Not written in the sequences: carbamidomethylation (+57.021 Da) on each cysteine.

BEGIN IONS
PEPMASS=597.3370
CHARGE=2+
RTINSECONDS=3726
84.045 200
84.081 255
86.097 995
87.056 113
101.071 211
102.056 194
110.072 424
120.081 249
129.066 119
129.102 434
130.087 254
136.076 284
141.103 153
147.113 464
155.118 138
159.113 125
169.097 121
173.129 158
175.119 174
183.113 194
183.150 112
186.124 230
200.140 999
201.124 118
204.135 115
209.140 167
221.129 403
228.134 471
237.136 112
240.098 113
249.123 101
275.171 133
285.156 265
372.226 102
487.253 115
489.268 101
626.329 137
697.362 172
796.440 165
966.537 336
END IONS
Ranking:
- NIGVIAHVDAGK - firm, 98%
PTMs: none | Formula: C52H88N16O16 | Precursor error: +2.5 ppm | Matched intensity: 67% | Bond coverage: 8 of 11 | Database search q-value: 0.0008 | Protein match: Mitochondrial elongation factor G2 (fusm-2, Q95Y73) | Precursor neutral mass: 1192.659 Da | Residues the ladder does not order: N1-I2, V4-I5, V8-D9
Peak assignments:
84.081,K-17 immonium
86.097,L/I immonium
87.056,a1
101.071,internal-AG-28
110.072,H immonium
129.066,internal-AG
129.102,y1-18
130.087,y1-17
147.113,y1
186.124,y2-18
200.140,a2
204.135,y2
209.140,internal-HV-28
228.134,b2
237.136,internal-HV
275.171,y3
285.156,b3
489.268,y5
626.329,y6
697.362,y7
966.537,y10

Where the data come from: The study's record names Caenorhabditis elegans and Homo sapiens. The digestion used trypsin. MS/MS on Q Exactive HF, fragmentation by HCD.